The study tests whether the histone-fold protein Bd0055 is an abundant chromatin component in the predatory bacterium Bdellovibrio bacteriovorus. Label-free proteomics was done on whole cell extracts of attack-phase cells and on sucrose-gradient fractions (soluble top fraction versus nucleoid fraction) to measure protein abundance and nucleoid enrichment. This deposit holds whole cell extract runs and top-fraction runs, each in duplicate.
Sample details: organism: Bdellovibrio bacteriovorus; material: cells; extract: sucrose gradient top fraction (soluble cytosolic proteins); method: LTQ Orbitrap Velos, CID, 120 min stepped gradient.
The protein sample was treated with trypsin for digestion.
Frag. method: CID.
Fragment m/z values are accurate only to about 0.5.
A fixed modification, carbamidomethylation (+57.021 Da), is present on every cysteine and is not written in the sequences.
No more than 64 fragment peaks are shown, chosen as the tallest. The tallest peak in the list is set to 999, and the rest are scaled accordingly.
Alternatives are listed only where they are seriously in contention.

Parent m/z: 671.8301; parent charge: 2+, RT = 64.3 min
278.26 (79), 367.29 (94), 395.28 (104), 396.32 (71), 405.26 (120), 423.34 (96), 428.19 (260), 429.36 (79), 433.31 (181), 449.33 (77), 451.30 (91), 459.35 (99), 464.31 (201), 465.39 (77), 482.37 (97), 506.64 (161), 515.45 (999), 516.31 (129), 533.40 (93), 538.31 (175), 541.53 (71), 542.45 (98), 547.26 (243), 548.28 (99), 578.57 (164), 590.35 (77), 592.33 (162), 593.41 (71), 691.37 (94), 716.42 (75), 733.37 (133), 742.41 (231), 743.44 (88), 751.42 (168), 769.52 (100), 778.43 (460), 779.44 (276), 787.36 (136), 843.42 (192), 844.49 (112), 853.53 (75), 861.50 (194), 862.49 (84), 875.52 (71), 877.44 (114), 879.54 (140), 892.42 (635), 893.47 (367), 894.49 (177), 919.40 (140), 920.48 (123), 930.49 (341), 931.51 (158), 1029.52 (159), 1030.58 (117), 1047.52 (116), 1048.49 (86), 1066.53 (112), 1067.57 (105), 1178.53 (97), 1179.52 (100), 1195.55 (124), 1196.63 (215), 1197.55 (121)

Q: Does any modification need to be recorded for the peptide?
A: No reportable modification.

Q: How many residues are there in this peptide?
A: Length: 11 residues.

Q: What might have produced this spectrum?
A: EAIHNSVQWMK 99%

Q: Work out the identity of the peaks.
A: 278.26 = y2, 423.34 = a4, 433.31 = b4-H2O, 451.30 = b4, 464.31 = y3, 465.39 = y3 13C, 515.45 = y8++, 547.26 = b5-H2O, 592.33 = y4, 593.41 = y4 13C, 691.37 = y5, 733.37 = b7-H2O, 751.42 = b7, 778.43 = y6, 779.44 = y6 13C, 861.50 = b8-H2O, 875.52 = y7-NH3, 879.54 = b8, 892.42 = y7, 893.47 = y7 13C, 1029.52 = y8, 1030.58 = y8 13C, 1047.52 = b9-H2O, 1178.53 = b10-H2O, 1179.52 = b10-NH3, 1196.63 = b10, 1197.55 = b10 13C

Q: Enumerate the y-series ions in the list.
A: y2, y3, y4, y5, y6, y7 and y8.